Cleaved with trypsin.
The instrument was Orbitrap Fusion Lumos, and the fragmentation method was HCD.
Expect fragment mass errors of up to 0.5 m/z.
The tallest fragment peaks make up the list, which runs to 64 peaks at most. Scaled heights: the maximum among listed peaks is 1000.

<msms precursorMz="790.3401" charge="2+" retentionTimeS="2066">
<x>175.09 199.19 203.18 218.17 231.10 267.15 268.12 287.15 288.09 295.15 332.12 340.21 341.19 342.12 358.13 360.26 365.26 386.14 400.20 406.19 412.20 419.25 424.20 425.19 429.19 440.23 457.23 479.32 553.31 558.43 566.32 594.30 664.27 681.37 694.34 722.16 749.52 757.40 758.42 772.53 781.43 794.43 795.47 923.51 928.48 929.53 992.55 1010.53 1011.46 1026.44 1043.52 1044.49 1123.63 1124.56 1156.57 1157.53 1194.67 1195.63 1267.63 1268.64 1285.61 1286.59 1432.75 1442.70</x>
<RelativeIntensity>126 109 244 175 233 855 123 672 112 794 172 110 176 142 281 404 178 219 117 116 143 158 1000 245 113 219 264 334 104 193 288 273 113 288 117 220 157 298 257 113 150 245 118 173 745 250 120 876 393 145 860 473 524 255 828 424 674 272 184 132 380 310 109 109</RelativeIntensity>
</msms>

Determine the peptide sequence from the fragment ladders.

Precursor record: m/z 790.3401 | charge 2+ | neutral mass 1578.666 Da.

Take water plus a proton (19.018) as the start and read the y series from the C-terminus:
y2 218.17: +199.15 = possibly A + K/Q (order not shown)
y3 365.26: +147.09 = F
y4 479.32: +114.06 = N
y5 594.30: +114.98 = D
y6 757.40: +163.10 = Y
y8 928.48: +171.08 = possibly G + N (order not shown)
y9 1043.52: +115.04 = D
y10 1156.57: +113.05 = L/I
y11 1285.61: +129.04 = E
y12 1432.75: +147.14 = F
Delta (MH+ - last y): 146.92 = perhaps F, or M(+15.99)

Starting from a proton (1.007), the b series reads from the N-terminus:
b2 295.15: +294.14 = possibly F + F, or F + M(+15.99), or M + Y, or M(+15.99) + M(+15.99) (order not shown)
b3 424.20: +129.05 = E

What the steps support is [gap 146.92]FELD[gap 171.08]YDNF[gap 199.15]; they leave the rest open. Leu and Ile weigh the same, so both are written L.

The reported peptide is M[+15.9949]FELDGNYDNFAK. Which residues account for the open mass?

- M[+15.9949]: calculated 147.035, observed 146.92
- GN: calculated 171.064, observed 171.08
- AK: calculated 199.132, observed 199.15
The peptide's calculated mass is 1578.666 Da.

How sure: 99%
Annotated peaks: y2 218.17 | a2 267.15 | b2 295.15 | y3 365.26 | b3-H2O 406.19 | b3 424.20 | b3 13C 425.19 | y4 479.32 | y5 594.30 | a6 681.37 | y6 757.40 | parent-H2O^2 781.43 | y8 928.48 | y8 13C 929.53 | y9-NH3 1026.44 | y9 1043.52 | y9 13C 1044.49 | y10 1156.57 | y10 13C 1157.53 | y11-H2O 1267.63 | y11-H2O 13C 1268.64 | y11 1285.61 | y11 13C 1286.59 | y12 1432.75